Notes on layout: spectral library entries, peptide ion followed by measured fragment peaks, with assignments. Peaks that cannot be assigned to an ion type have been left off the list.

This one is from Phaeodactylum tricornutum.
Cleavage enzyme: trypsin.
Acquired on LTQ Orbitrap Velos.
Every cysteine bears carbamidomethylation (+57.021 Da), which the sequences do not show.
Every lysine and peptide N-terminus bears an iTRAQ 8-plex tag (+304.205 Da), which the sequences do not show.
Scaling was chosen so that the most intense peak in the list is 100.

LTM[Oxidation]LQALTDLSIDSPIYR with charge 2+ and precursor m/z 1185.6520
• [157.097, 4.0] <internal SP-CO>
• [175.119, 24.2] <y1+>
• [183.149, 4.1] <internal PI-CO>
• [185.091, 3.5] <internal SP>
• [211.144, 5.2] <internal PI>
• [298.175, 3.9] <internal SPI>
• [321.156, 10.5] <y2-NH3+>
• [338.182, 3.6] <y2+>
• [390.296, 9.5] <a1+>
• [418.294, 39.3] <b1+>
• [491.349, 3.6] <a2+>
• [501.332, 6.8] <b2-H2O+>
• [519.340, 14.6] <b2+>
• [531.290, 8.4] <y4-NH3+>
• [548.319, 14.0] <y4+>
• [602.378, 14.6] <b3-CH4SO+>
• [617.344, 2.9] <y5-H2O+>
• [618.324, 5.0] <y5-NH3+>
• [635.351, 100.0] <y5+>
• [666.382, 5.4] <b3+>
• [750.381, 4.9] <y6+>
• [863.462, 2.6] <y7+>
• [907.522, 5.3] <b5+>
• [914.556, 6.0] <b6-CH4SO+>
• [1063.576, 29.4] <y9+>
• [1178.589, 6.2] <y10+>
• [1279.655, 9.3] <y11+>
• [1392.738, 6.3] <y12+>
• [1463.768, 11.6] <y13+>
• [1574.811, 3.0] <y14-NH3+>
• [1575.807, 3.8] <y14-NH3+ isotope>
• [1591.823, 4.3] <y14+>
• [1592.817, 4.6] <y14+ isotope>
• [1787.955, 4.9] <y16-CH4SO+>
• [1889.004, 5.6] <y17-CH4SO+>
Match confidence: very high